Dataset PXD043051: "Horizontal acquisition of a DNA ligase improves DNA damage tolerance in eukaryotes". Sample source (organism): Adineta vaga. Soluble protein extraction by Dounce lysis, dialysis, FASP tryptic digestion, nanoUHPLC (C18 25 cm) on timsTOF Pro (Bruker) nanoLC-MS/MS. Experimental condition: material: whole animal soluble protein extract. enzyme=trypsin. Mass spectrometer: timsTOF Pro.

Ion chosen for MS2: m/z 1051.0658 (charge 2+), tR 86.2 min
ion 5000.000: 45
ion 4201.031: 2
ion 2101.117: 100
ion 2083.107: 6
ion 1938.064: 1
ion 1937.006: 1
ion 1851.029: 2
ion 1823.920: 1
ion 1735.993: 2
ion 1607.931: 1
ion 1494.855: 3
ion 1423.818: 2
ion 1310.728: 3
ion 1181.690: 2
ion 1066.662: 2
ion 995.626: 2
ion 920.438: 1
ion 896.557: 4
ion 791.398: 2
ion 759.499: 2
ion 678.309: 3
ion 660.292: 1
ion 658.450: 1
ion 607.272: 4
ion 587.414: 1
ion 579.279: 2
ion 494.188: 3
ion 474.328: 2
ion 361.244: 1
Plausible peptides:
1. YSDQLALEDAVHTAILTLK | very strong
Molecular formula: C94H153N23O31
Calculated monoisotopic mass: 2100.1103 Da
Bond coverage: 16 of 18
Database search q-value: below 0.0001
Residues the ladder does not order: T17-K19
Ion assignments: 361.244 y3, 474.328 y4, 494.188 b4, 579.279 a5, 587.414 y5, 607.272 b5, 658.450 y6, 678.309 b6, 759.499 y7, 791.398 b7, 896.557 y8, 920.438 b8, 995.626 y9, 1066.662 y10, 1181.690 y11, 1310.728 y12, 1423.818 y13, 1494.855 y14, 1607.931 y15, 1735.993 y16, 1823.920 b17-H2O, 1851.029 y17, 1937.006 b18-H2O, 1938.064 y18, 2101.117 precursor